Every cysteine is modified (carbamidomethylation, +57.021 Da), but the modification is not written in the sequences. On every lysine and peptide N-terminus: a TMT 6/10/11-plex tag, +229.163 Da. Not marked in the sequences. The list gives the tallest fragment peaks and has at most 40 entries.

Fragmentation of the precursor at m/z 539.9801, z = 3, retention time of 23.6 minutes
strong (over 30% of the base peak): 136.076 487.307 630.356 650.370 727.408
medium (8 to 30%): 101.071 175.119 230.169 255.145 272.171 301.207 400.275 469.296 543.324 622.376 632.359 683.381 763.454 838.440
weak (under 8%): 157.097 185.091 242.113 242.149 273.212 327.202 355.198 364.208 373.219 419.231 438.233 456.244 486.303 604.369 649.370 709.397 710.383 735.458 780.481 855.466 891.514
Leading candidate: AVSYLQPSGLTPR, probability 0.90
Mods: only the fixed ones
Chemical formula: C70[13C]4H121N18[15N]O21
Calculated mass: 1616.9089 Da
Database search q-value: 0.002
Ions assigned: 175.12 y1, 272.17 y2, 373.22 y3, 486.30 y4, 543.32 y5, 630.36 y6, 727.41 y7, 364.21 y7 2+, 855.47 y8, 301.21 b1, 400.28 b2, 487.31 b3, 650.37 b4, 763.45 b5, 891.51 b6, 255.15 y2-NH3, 709.40 y7-H2O, 710.38 y7-NH3, 355.20 y7-H2O 2+, 838.44 y8-NH3, 419.23 y8-H2O 2+, 469.30 b3-H2O, 632.36 b4-H2O, 273.21 a1, 622.38 a4, 735.46 a5, 157.10 int. PS-CO, 185.09 int. PS, 242.11 int. PSG, 242.15 int. LQ, 456.24 int. PSGLT, 101.07 imm(Q), 136.08 imm(Y), 230.17 whole tag

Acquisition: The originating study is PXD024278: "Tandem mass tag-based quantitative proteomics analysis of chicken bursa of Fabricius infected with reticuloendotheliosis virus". organism=Gallus gallus. The sample: strain: specific-pathogen-free chicken; material: bursa of Fabricius; fraction: 8. The digest was prepared with trypsin. Setup: Q Exactive Plus, HCD.